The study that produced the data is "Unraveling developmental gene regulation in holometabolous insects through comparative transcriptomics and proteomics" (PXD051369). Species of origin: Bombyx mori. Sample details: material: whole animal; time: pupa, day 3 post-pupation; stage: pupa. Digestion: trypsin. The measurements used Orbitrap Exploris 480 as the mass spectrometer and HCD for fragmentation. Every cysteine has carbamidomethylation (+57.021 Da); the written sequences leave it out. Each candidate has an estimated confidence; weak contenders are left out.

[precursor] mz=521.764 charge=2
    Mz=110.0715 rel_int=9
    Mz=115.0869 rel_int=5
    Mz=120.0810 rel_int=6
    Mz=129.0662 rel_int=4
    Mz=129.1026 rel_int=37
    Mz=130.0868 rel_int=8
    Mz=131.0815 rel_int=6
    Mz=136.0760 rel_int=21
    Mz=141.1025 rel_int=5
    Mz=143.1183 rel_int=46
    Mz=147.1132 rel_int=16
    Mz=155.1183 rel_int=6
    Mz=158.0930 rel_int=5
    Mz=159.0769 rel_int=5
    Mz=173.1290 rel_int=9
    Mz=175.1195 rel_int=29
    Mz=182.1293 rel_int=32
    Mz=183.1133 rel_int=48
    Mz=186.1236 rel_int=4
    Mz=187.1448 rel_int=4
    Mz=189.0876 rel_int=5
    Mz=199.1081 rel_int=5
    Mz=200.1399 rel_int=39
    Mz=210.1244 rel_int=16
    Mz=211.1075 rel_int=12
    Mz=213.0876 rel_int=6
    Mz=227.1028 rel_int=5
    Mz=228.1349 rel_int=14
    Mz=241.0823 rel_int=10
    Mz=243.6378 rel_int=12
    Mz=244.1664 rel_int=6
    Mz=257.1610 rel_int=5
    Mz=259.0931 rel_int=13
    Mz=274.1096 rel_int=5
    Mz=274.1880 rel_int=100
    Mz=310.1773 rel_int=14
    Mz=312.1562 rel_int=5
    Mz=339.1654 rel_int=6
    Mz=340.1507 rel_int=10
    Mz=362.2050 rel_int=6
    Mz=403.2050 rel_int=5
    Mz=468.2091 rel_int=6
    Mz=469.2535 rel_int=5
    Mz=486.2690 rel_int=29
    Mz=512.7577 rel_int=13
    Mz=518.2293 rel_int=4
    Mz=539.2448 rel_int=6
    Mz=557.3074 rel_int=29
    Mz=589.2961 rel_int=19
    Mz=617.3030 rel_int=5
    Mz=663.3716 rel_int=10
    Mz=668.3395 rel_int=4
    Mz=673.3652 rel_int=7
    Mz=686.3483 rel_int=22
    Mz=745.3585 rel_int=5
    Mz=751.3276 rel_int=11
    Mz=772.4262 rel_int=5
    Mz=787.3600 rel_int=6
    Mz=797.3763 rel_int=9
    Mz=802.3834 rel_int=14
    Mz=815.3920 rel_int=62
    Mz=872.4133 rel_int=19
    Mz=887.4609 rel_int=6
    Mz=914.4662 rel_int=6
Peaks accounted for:
y1-NH3 158.0930
y1 175.1195
a2 200.1399
b2-H2O 210.1244
b2-NH3 211.1075
int(PD) 213.0876
b2 228.1349
int(EE-H2O) 241.0823
y4^2+ 243.6378
y2-NH3 257.1610
int(EE) 259.0931
y2 274.1880
int(PDV) 312.1562
b3-H2O 339.1654
b3-NH3 340.1507
b4-H2O 468.2091
y4 486.2690
precursor-H2O^2+ 512.7577
b5-H2O 539.2448
y5 557.3074
y6-H2O 668.3395
y6 686.3483
b7-H2O 751.3276
y7-H2O 797.3763
y7 815.3920
y8 914.4662
Best candidate: QVEEAPDVR
Posterior probability: 99%
Modified residues: none
Theoretical neutral mass: 1041.5091 Da
Bonds covered: 7 of 8
Protein match: Putative cuticle protein (BmorCPR148, C0H6Z0)
Taxon: Bombyx mori
Observed mass: 1041.513 Da
Order not fixed by the main ion series: P6-D7